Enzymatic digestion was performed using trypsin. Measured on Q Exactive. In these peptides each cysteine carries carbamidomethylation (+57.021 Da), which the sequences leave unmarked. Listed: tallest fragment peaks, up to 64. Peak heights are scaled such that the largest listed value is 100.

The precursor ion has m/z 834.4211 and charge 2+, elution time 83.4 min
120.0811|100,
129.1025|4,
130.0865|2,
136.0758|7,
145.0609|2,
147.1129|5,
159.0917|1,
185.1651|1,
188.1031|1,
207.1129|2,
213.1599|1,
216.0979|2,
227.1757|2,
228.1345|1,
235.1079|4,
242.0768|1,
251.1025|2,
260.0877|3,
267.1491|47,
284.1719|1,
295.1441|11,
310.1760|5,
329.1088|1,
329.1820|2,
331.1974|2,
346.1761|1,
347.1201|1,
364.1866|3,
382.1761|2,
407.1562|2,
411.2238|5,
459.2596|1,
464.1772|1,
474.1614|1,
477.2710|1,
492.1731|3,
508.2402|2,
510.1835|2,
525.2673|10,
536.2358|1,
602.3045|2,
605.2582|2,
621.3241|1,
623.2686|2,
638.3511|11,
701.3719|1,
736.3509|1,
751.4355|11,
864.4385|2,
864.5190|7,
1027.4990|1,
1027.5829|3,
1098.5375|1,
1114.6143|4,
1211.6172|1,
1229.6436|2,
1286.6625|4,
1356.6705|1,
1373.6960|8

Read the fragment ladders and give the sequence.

Precursor m/z 834.4211, charge 2+, neutral mass 1666.828 Da.

y ions, from the C-terminus, starting at water plus a proton (19.018):
y1 147.1129: +128.0951 = K
y2 310.1760: +163.0631 = Y
y3 411.2238: +101.0478 = T
y4 525.2673: +114.0435 = N
y5 638.3511: +113.0838 = L/I
y6 751.4355: +113.0844 = L/I
y7 864.5190: +113.0835 = L/I
y8 1027.5829: +163.0639 = Y
y9 1114.6143: +87.0314 = S
y10 1229.6436: +115.0293 = D
y11 1286.6625: +57.0189 = G
y12 1373.6960: +87.0335 = S
Gap between the last y ion and the whole peptide (MH+): 294.14 = maybe F + F

We read the b series from the N-terminus, starting from a proton (1.007):
b2 295.1441: +294.1368 = maybe F + F
b3 382.1761: +87.0320 = S

The steps fix (294.1368 Da)SGDSYLLLNTYK, where a mass stands for residues that they leave open. Mass does not tell L from I, so L stands for either.

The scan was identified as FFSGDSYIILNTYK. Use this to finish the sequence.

Gap 294.1368 -> FF (294.137)
Its calculated mass is 1666.824 Da, and the precursor gives 1666.828.

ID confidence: 99%
Matched peaks: F immonium (120.0811), y1-H2O (129.1025), y1-NH3 (130.0865), Y immonium (136.0758), internal-SG (145.0609), y1 (147.1129), internal-NT-CO (188.1031), internal-FS-CO (207.1129), internal-NT (216.0979), internal-II (227.1757), internal-LN (228.1345), internal-FS (235.1079), internal-SGD-H2O (242.0768), internal-SY (251.1025), internal-SGD (260.0877), a2 (267.1491), b2 (295.1441), y2 (310.1760), internal-LNT (329.1820), internal-SYI-H2O (346.1761), internal-SGDS (347.1201), internal-SYI (364.1866), b3 (382.1761), internal-FSGD (407.1562), y3 (411.2238), internal-SYII (477.2710), y4-NH3 (508.2402), y4 (525.2673), y5-NH3 (621.3241), y5 (638.3511), y6 (751.4355), y7 (864.5190), y8 (1027.5829), y9 (1114.6143), y10 (1229.6436), y11 (1286.6625), y12-NH3 (1356.6705), y12 (1373.6960)